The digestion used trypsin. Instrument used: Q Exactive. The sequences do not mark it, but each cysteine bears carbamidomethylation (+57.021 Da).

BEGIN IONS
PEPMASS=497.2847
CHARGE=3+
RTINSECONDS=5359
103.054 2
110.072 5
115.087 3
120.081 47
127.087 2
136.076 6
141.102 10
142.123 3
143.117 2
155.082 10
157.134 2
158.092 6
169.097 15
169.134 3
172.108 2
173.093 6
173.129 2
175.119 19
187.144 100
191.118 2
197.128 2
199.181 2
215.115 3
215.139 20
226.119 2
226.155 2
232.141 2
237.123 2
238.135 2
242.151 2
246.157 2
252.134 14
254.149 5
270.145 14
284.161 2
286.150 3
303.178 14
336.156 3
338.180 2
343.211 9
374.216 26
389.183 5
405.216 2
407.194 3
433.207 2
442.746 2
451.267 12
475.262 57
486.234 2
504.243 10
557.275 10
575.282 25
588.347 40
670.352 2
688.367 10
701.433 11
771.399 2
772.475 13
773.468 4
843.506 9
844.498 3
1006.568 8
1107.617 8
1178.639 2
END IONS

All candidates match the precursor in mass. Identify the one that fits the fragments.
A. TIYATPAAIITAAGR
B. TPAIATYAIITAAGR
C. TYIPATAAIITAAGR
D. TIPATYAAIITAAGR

D
Per candidate, the matched b and y ions number 11 for A, 11 for B, 10 for C and 13 for D.

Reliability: confident
Assignments: 187.144 is a2 | 475.262 is y5 | 588.347 is y6 | 374.216 is y4 | 575.282 is internal PATYAA | 215.139 is b2 | 175.119 is y1 | 169.097 is internal PA | 270.145 is internal PAT | 303.178 is y3 | 252.134 is internal PAT-H2O | 772.475 is y8 | 701.433 is y7 | 141.102 is internal PA-CO | 155.082 is internal AT-H2O | 504.243 is internal PATYA | 843.506 is y9 | 1107.617 is y11 | 1006.568 is y10 | 173.093 is internal AT | 136.076 is Imm-Y | 158.092 is y1-NH3 | 215.115 is y2-NH3 | 286.150 is y3-NH3 | 407.194 is internal ATYA | 336.156 is internal ATY | 197.128 is b2-H2O | 238.135 is y5(2+) | 433.207 is internal PATY | 232.141 is y2 | 771.399 is b8-H2O